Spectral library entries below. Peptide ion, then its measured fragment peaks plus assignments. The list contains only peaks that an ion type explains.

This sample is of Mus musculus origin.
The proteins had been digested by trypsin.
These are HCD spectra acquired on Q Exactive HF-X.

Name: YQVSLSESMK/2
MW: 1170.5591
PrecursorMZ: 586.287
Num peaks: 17
84.045 114 E-H2O immonium
84.081 199 K-NH3 immonium
86.097 724 L/I immonium
129.102 589 y1-H2O
130.086 237 y1-NH3
136.076 999 Y immonium
275.103 92 b2-NH3
292.129 300 b2
365.184 73 y3
391.194 34 b3
495.750 42 y9-H2O++
581.258 69 y5
694.348 35 y6
781.374 167 y7
880.444 233 y8
991.469 38 y9-NH3
1008.505 12 y9
Est. probability: 0.99

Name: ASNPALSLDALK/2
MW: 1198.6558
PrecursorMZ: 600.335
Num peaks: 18
84.081 207 K-NH3 immonium
86.097 999 L/I immonium
87.056 757 N immonium
88.040 41 D immonium
129.102 427 y1-H2O
147.113 262 y1
282.181 95 int PAL
331.235 86 y3
387.187 51 int SLDA
446.261 68 y4
464.279 458 y9++
559.346 81 y5
597.324 50 int PALSLD
646.377 271 y6
759.462 250 y7
830.495 159 y8
909.548 18 y9-H2O
927.549 452 y9
Est. probability: 0.99

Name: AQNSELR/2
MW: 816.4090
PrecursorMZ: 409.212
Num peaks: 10
86.097 346 L/I immonium
158.092 141 y1-NH3
175.119 999 y1
183.077 199 b2-NH3
200.104 189 b2
288.203 122 y2
504.278 81 y4
601.291 56 y5-NH3
618.319 383 y5
729.357 63 y6-NH3
Est. probability: 0.95